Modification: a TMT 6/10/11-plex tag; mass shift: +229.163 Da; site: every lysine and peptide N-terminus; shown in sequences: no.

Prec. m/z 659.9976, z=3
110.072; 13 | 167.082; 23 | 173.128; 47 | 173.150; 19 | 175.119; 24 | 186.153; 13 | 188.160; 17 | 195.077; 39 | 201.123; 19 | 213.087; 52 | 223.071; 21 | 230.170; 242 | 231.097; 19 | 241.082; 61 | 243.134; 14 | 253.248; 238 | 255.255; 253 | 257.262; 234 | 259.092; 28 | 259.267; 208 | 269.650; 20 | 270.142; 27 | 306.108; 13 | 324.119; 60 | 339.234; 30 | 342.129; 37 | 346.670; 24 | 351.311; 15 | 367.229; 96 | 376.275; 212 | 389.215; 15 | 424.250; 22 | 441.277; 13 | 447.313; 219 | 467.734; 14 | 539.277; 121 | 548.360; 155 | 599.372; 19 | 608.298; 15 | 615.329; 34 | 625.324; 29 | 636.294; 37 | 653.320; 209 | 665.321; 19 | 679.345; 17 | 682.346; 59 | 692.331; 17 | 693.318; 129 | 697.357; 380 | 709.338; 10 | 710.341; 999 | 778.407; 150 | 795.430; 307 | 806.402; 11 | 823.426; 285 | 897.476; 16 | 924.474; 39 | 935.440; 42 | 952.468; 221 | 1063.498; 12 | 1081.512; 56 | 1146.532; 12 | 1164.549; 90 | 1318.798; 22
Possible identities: {"YVTQM[Oxidation]GEFAM[Oxidation]RVER": "60%", "other": "40%"}
Measured neutral mass: 1976.971 Da
Marked peaks:
110.072; 13 "unknown" | 167.082; 23 "unknown" | 173.128; 47 "unknown" | 173.150; 19 "unknown" | 175.119; 24 "y1" | 186.153; 13 "unknown" | 188.160; 17 "unknown" | 195.077; 39 "unknown" | 201.123; 19 "unknown" | 213.087; 52 "unknown" | 223.071; 21 "unknown" | 230.170; 242 "tag ion" | 231.097; 19 "unknown" | 241.082; 61 "unknown" | 243.134; 14 "unknown" | 253.248; 238 "unknown" | 255.255; 253 "unknown" | 257.262; 234 "unknown" | 259.092; 28 "unknown" | 259.267; 208 "unknown" | 269.650; 20 "unknown" | 270.142; 27 "unknown" | 306.108; 13 "unknown" | 324.119; 60 "unknown" | 339.234; 30 "unknown" | 342.129; 37 "unknown" | 346.670; 24 "unknown" | 351.311; 15 "unknown" | 367.229; 96 "unknown" | 376.275; 212 "unknown" | 389.215; 15 "unknown" | 424.250; 22 "unknown" | 441.277; 13 "unknown" | 447.313; 219 "unknown" | 467.734; 14 "unknown" | 539.277; 121 "unknown" | 548.360; 155 "unknown" | 599.372; 19 "unknown" | 608.298; 15 "unknown" | 615.329; 34 "unknown" | 625.324; 29 "unknown" | 636.294; 37 "unknown" | 653.320; 209 "unknown" | 665.321; 19 "unknown" | 679.345; 17 "unknown" | 682.346; 59 "unknown" | 692.331; 17 "unknown" | 693.318; 129 "y11 2+" | 697.357; 380 "unknown" | 709.338; 10 "unknown" | 710.341; 999 "unknown" | 778.407; 150 "unknown" | 795.430; 307 "unknown" | 806.402; 11 "unknown" | 823.426; 285 "unknown" | 897.476; 16 "unknown" | 924.474; 39 "y7" | 935.440; 42 "unknown" | 952.468; 221 "unknown" | 1063.498; 12 "unknown" | 1081.512; 56 "unknown" | 1146.532; 12 "unknown" | 1164.549; 90 "unknown" | 1318.798; 22 "unknown"

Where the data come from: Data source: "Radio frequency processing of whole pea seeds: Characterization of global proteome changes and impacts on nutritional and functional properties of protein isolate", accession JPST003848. Source species: Lathyrus oleraceus subsp. oleraceus. Conditions of this sample: material: seed protein isolate. The protein sample was treated with trypsin for digestion. The instrument used was Q Exactive.